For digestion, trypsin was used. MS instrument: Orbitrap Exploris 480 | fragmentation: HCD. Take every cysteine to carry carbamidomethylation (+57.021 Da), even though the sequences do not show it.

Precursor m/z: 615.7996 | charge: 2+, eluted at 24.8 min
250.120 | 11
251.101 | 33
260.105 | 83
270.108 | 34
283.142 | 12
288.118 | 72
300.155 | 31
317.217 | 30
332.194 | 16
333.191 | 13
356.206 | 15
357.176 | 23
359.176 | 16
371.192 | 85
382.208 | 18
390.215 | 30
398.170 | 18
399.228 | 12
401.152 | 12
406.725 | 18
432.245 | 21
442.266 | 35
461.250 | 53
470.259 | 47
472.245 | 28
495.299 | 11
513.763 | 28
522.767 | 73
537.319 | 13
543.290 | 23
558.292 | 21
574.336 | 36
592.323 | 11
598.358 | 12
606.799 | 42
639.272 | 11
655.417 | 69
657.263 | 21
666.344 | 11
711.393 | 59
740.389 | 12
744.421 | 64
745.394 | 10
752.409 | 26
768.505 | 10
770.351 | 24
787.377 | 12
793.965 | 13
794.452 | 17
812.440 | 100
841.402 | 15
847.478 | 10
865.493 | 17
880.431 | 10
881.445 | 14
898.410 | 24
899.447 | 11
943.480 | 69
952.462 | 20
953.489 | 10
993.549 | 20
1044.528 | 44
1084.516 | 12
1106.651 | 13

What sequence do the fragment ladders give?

The precursor ion at m/z 615.7996 carries charge 2+, so its neutral mass is 1229.585 Da.

Here is the y series, read from the C-terminus and starting from water plus a proton (19.018):
y2 333.191: +314.173 = a gap that fits K + W (order open)
y3 390.215: +57.024 = G
y4 461.250: +71.035 = A
y5 574.336: +113.086 = L/I
y6 711.393: +137.057 = H
y7 812.440: +101.047 = T
y8 943.480: +131.040 = M
y9 1044.528: +101.048 = T
Subtracting the last y ion from MH+: 186.06 = a gap that fits W, or A + D, or E + G (order open)

The b-ion series, read from the N-terminus, with a start of 1.007 (one proton):
b(n) 288.118: +287.111 = a gap that fits T + W (order open)
b(n) 657.263: +369.145 = a stretch of undetermined residues
b(n) 770.351: +113.088 = L/I
b(n) 898.410: +128.059 = a gap that fits Q, or A + G (order open)
Gap between the last b ion and the whole peptide (MH+, less water): 314.17 = a gap that fits K + W (order open)

Combined: [gap 186.06]TMTHLAG[gap 314.173]. These steps give only the mass of each gap. I and L are not distinguished.

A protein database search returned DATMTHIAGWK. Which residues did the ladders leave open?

186.06 = DA (calculated 186.064)
314.173 = WK (calculated 314.174)
Calculated mass 1229.586 Da; observed 1229.585 Da.

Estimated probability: 0.99
Assigned peaks: [(270.108, "b3-H2O"), (288.118, "b3"), (333.191, "y2"), (356.206, "y6(2+)"), (390.215, "y3"), (401.152, "b4-H2O"), (406.725, "y7(2+)"), (461.250, "y4"), (472.245, "y8(2+)"), (513.763, "y9-H2O(2+)"), (522.767, "y9(2+)"), (558.292, "y10(2+)"), (574.336, "y5"), (606.799, "precursor-H2O(2+)"), (657.263, "b6"), (711.393, "y6"), (770.351, "b7"), (812.440, "y7"), (898.410, "b9"), (943.480, "y8"), (1044.528, "y9")]